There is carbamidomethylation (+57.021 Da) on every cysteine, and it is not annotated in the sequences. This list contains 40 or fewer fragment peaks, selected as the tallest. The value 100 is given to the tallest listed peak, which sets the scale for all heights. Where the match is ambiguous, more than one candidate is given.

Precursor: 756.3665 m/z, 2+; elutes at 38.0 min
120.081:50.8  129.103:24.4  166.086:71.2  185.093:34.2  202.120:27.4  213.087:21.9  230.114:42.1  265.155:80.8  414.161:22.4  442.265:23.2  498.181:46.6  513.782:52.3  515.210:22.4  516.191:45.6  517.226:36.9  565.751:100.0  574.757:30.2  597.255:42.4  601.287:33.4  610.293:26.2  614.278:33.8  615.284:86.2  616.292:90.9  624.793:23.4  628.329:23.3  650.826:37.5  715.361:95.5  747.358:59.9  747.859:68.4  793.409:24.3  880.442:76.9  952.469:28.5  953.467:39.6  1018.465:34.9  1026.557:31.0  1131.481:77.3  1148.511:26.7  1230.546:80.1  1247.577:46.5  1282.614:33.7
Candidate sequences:
1. QTSDTVSGEKDVVF - fairly confident
Modifications: none
Error: +2.2 ppm
Explained intensity: 62%
Backbone bonds with an ion: 6 of 13
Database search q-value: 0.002
Observed mass: 1510.718 Da
Fragment ions: b11-H2O^2 (565.751), b12-H2O^2 (615.284), y2 (265.155), b12-NH3 (1230.546), b11-NH3 (1131.481), y8 (880.442), y1 (166.086), parent-NH3^2 (747.859), parent-H2O^2 (747.358), imm(F) (120.081), b12 (1247.577), b5-NH3 (516.191), b2 (230.114), b6-H2O (614.278), y12 (1282.614), b11^2 (574.757), a2 (202.120), b11 (1148.511), y7 (793.409), int KDVV (442.265), b5-H2O (515.210), b4-H2O (414.161), b2-NH3 (213.087)

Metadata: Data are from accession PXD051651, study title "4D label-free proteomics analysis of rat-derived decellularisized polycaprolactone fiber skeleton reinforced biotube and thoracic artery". This one is from Rattus norvegicus. Recorded for this sample: material: decellularized polycaprolactone fiber reinforced biotube. The protease here was trypsin. Recorded with HCD fragmentation (instrument: Orbitrap Fusion).